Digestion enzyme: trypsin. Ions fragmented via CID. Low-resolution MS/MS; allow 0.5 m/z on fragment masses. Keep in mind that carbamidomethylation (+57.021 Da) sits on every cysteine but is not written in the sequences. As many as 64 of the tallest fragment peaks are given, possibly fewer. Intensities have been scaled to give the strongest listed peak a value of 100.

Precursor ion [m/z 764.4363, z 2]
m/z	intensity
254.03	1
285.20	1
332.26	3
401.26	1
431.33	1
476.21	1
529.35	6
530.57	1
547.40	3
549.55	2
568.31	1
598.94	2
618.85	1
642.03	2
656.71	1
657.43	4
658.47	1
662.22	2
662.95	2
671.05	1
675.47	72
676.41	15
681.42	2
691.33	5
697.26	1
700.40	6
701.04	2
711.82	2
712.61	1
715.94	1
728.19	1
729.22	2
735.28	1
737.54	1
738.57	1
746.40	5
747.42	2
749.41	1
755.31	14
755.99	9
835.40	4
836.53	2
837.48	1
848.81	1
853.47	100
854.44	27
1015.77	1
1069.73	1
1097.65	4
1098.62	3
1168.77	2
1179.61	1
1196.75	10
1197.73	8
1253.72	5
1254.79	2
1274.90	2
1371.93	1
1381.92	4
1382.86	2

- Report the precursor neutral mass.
  1526.858 Da = 2 × (m/z − 1.00728).

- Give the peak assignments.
  332.26 y3; 657.43 y6-H2O; 675.47 y6; 676.41 y6 isotope; 681.42 b6; 691.33 b13++; 755.31 p-H2O++; 835.40 b8-H2O; 853.47 b8; 854.44 b8 isotope; 1097.65 b10; 1098.62 b10 isotope; 1168.77 a11; 1196.75 b11; 1197.73 b11 isotope; 1253.72 b12; 1254.79 b12 isotope; 1381.92 b13; 1382.86 b13 isotope

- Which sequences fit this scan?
  RPSVQIGDPFVGKK (prob. 0.99)